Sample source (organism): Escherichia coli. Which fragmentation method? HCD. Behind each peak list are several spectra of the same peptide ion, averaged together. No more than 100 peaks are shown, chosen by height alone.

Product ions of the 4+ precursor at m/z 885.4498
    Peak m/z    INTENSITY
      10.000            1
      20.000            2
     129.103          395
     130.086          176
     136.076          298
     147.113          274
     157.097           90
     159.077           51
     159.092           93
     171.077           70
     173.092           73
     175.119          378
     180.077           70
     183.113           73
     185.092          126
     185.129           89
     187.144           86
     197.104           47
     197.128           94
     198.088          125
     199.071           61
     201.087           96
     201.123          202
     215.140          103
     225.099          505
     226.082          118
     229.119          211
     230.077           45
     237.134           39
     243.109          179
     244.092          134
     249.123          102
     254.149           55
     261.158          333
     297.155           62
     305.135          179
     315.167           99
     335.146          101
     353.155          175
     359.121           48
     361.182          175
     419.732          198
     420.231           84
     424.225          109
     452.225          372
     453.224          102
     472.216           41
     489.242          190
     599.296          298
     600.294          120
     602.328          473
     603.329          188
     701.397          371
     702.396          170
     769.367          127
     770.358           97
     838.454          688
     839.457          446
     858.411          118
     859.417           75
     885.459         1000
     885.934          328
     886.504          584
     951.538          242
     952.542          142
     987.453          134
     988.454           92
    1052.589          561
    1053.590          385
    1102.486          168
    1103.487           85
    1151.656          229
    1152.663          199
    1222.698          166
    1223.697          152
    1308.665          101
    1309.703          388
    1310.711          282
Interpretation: KN[+0.9840]TTIPTKHSQVFSTAEDN[+0.9840]QSAVTIHVLQGER, probability 0.90
Modifications: deamidation on N2 and deamidation on N19
Molecular formula: C151H244N44O54
Calculated mass: 3537.7700 Da
Explained intensity: 50%
Cleavages seen: 11 of 31
Protein match: Chaperone protein DnaK (dnaK, P0A6Y8)
Taxon: Escherichia coli
Stretches of unproven order: K1-T3, T4-S21, G30-E31
Peak identities: p^4 885.459, y7 838.454, y9 1052.589, y5 602.328, y7 13C 839.457, y9 13C 1053.590, y1 175.119, int. HSQV 452.225, y6 701.397, y8 951.538, y10 1151.656, y10 13C 1152.663, y7^2 419.732, y4 489.242, y5 13C 603.329, int. HSQ 353.155, y3 361.182, y6 13C 702.396, y11 1222.698, y11 13C 1223.697, y8 13C 952.542, int. HSQV 13C 453.224, int. HSQ-18 335.146, int. SQV 315.167, y7^2 13C 420.231, b3^2 173.092, int. SQV-18 297.155, int. DN[+0.9840]Q 359.121, y4-17 472.216